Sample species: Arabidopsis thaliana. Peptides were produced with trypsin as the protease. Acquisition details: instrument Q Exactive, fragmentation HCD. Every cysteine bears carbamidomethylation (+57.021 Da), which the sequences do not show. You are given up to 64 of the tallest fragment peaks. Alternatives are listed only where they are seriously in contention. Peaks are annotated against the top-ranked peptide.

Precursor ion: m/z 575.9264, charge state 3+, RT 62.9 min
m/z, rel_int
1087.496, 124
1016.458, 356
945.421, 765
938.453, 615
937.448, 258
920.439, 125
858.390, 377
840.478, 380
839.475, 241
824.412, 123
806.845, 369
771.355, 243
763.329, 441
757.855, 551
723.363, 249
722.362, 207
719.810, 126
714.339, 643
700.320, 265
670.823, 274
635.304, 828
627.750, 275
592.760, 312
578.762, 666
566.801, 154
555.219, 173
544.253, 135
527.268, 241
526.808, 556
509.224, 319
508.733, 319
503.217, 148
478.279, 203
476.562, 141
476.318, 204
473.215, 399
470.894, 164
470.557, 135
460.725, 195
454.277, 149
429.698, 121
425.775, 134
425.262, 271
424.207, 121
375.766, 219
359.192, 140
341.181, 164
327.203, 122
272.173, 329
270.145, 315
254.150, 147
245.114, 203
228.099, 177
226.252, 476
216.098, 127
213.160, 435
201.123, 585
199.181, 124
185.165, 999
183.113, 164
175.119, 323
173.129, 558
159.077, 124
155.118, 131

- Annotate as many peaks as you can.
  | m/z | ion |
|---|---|
| 175.12 | y1 +R |
| 425.26 | y3 +HI |
| 700.32 | y5 +CD |
| 771.36 | y6 +A |
| 858.39 | y7 +S |
| 429.70 | y7²⁺ |
| 945.42 | y8 +S |
| 473.22 | y8²⁺ |
| 1016.46 | y9 +A |
| 508.73 | y9²⁺ |
| 1087.50 | y10 +A |
| 544.25 | y10²⁺ |
| 627.75 | y11²⁺ +S(ph) |
| 719.81 | y13²⁺ +AL |
| 763.33 | y14²⁺ +S |
| 509.22 | y14³⁺ |
| 806.85 | y15²⁺ +S |
| 201.12 | b2 +LS |
| 359.19 | b4 +SA |
| 578.76 | y11-H3PO4²⁺ |
| 635.30 | y12-H3PO4²⁺ |
| 670.82 | y13-H3PO4²⁺ |
| 714.34 | y14-H3PO4²⁺ |
| 757.86 | y15-H3PO4²⁺ |
| 183.11 | b2-H2O |
| 270.15 | b3-H2O |
| 341.18 | b4-H2O |
| 173.13 | a2 |
| 159.08 | internal-SA |

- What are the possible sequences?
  {"LSSALS(ph)AASSACDHIR": "almost certain"}